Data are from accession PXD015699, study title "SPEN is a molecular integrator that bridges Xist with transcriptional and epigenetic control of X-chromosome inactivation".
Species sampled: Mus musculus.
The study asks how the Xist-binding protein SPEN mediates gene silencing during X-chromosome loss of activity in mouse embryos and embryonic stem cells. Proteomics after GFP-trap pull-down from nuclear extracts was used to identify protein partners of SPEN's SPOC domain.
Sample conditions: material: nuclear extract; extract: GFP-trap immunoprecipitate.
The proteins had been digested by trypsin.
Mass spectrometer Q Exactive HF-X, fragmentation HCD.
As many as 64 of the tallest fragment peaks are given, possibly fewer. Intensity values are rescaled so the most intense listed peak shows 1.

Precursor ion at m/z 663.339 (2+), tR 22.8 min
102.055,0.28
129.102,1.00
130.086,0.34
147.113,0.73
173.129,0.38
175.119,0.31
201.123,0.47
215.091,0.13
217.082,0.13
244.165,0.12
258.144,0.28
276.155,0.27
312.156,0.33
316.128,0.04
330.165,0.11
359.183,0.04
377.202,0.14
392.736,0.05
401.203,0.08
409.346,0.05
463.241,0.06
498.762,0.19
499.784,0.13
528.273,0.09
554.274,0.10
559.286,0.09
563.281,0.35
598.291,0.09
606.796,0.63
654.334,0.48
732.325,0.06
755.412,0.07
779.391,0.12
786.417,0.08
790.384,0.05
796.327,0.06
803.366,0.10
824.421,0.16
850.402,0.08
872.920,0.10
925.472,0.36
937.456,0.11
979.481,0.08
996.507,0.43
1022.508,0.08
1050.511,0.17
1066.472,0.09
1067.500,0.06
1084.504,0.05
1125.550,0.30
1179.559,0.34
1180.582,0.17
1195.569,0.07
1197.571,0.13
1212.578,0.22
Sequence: LSEATQRYTEK [almost certain, 99%]
PTMs: none
Monoisotopic mass: 1324.6623 Da
Protein match: Uveal autoantigen with coiled-coil domains and ankyrin repeats (Uaca, A0A0R4J0S7)
Order not shown by the fragments: Q6-R7
Peaks accounted for: Imm-E 102.055, y1-18 129.102, y1-17 130.086, y1 147.113, a2 173.129, b2 201.123, internal-SE 217.082, y2-18 258.144, y2 276.155, b3-18 312.156, b3 330.165, y3 377.202, b4 401.203, y7(2+) 463.241, y8(2+) 498.762, y9-18(2+) 554.274, y9(2+) 563.281, y10-17(2+) 598.291, y10(2+) 606.796, precursor-18(2+) 654.334, b7 786.417, y6 824.421, y7 925.472, y8-17 979.481, y8 996.507, b9 1050.511, y9 1125.550, b10 1179.559, y10-17 1195.569, y10 1212.578